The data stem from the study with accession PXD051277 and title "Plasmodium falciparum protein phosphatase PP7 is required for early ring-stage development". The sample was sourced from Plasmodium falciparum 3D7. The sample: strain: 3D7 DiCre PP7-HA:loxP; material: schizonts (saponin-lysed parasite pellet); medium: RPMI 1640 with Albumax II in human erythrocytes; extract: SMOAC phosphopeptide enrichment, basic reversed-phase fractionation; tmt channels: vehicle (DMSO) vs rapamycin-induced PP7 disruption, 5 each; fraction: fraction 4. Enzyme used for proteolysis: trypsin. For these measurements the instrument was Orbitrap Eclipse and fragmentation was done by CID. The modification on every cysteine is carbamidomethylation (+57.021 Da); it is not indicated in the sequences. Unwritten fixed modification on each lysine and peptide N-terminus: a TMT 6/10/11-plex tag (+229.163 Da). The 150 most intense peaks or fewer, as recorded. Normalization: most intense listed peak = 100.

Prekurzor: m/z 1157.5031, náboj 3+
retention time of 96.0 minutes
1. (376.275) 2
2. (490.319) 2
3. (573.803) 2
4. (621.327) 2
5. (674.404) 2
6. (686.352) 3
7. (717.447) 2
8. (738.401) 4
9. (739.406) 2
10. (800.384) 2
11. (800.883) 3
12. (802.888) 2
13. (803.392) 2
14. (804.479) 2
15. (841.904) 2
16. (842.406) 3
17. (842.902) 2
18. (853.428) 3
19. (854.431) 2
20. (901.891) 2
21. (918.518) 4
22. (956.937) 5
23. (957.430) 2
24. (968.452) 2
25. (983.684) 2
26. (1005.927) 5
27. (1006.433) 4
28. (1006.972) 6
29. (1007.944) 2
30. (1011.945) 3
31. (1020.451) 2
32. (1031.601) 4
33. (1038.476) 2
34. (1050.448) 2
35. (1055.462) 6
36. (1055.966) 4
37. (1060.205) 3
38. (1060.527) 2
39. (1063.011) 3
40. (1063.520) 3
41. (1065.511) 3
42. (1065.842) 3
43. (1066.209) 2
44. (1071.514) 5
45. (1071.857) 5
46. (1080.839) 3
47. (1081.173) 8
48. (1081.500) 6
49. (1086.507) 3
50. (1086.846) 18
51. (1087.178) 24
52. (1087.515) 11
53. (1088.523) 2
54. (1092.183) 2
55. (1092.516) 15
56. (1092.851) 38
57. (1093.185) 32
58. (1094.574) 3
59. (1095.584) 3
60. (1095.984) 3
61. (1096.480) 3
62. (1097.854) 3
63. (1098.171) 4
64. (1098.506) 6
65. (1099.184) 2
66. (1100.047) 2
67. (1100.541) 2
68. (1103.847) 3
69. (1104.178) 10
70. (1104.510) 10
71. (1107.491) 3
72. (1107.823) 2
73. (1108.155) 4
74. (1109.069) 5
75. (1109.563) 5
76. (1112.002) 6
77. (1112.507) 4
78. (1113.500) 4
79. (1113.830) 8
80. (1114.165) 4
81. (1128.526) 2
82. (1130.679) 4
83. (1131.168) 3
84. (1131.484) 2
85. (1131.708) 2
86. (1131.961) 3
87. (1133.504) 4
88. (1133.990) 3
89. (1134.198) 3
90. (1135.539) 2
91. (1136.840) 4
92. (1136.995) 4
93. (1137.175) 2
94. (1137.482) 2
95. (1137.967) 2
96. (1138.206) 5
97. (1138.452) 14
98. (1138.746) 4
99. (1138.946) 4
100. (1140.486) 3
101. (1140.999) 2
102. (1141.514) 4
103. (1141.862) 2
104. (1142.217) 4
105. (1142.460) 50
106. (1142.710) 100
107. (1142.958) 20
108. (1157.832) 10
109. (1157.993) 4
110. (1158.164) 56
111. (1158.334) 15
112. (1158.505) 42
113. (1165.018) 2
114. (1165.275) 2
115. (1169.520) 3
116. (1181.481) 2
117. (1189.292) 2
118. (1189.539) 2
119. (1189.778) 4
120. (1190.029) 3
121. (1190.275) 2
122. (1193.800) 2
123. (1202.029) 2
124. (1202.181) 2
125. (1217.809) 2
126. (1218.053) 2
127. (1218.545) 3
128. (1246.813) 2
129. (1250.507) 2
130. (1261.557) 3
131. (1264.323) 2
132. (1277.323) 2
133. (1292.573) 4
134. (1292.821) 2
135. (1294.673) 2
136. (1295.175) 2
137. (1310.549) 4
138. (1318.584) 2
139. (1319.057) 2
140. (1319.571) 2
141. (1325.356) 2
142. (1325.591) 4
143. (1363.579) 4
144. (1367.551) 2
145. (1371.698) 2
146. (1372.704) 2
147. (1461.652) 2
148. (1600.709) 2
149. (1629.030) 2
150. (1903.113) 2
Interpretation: GISLNNEHFENDT[+79.9663]NDVLNS[+79.9663]DDM[+15.9949]NTK 0.90
Mods: phosphorylation on T13, phosphorylation on S19 and oxidation on M22 | Monoisotopic mass: 3469.4788 Da | Intensity explained: 5% | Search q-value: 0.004 | From protein: DNA2/NAM7 helicase, putative (PF3D7_1010200, Q8IJU3) | Measured neutral mass: 3469.487 Da
Fragment assignments:
- 738.401: y4
- 842.406: b13-H3PO4++ isotope
- 800.883: b12++ isotope
- 853.428: y5
- 1095.584: b8 isotope
- 1094.574: b8
- 854.431: y5 isotope
- 800.384: b12++
- 1461.652: y10
- 841.904: b13-H3PO4++
- 739.406: y4 isotope
- 376.275: y1
- 674.404: y4-CH4SO
- 842.902: b13-H3PO4++ 2nd isotope
- 621.327: b9++
- 968.452: y6